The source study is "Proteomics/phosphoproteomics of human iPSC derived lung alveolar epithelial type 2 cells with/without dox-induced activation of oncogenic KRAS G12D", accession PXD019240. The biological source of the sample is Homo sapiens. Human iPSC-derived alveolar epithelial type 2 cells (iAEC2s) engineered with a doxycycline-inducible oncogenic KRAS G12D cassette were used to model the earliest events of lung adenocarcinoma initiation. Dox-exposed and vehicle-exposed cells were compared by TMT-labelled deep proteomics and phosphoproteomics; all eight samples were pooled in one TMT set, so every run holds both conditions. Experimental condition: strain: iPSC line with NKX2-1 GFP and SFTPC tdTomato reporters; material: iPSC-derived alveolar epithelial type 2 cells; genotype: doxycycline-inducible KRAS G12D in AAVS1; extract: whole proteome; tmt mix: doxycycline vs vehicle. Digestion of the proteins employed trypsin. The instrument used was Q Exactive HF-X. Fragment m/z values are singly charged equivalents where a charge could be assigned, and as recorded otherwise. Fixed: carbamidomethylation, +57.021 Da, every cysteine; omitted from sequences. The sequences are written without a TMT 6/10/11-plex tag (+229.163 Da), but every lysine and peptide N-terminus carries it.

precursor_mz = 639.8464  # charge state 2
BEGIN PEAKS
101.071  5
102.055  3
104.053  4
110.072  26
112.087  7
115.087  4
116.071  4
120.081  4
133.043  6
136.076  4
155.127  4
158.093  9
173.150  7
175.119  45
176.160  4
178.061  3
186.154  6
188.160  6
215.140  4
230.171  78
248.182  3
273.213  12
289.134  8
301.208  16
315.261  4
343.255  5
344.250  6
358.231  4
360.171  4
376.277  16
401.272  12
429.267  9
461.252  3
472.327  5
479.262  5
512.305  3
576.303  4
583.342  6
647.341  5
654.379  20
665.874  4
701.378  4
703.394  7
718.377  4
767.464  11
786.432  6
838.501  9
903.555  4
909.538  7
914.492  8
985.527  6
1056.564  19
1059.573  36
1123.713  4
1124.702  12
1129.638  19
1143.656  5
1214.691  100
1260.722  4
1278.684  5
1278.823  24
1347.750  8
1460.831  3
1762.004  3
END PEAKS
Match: AQM(+15.99)AALAAMR (0.99)
PTMs: oxidation on M3 | Calculated mass: 1277.6787 Da | Error: -0.4 ppm | Cleavages seen: 6 of 9 | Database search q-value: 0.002 | Observed mass: 1277.678 Da
Annotation: y1 (175.119), y7 (703.394), b1 (301.208), b2 (429.267), b3 (576.303), b4 (647.341), b5 (718.377), y1-NH3 (158.093), y2-NH3 (289.134), y3-NH3 (360.171), y8-CH4SO (786.432), y9-CH4SO (914.492), b3-CH4SO (512.305), b4-CH4SO (583.342), b5-CH4SO (654.379), b6-CH4SO (767.464), b7-CH4SO (838.501), b8-CH4SO (909.538), a1 (273.213), a2 (401.272), prec (1278.684), Q immonium (101.071), M immonium (104.053), R-NH3 immonium (112.087), tag ion (230.171)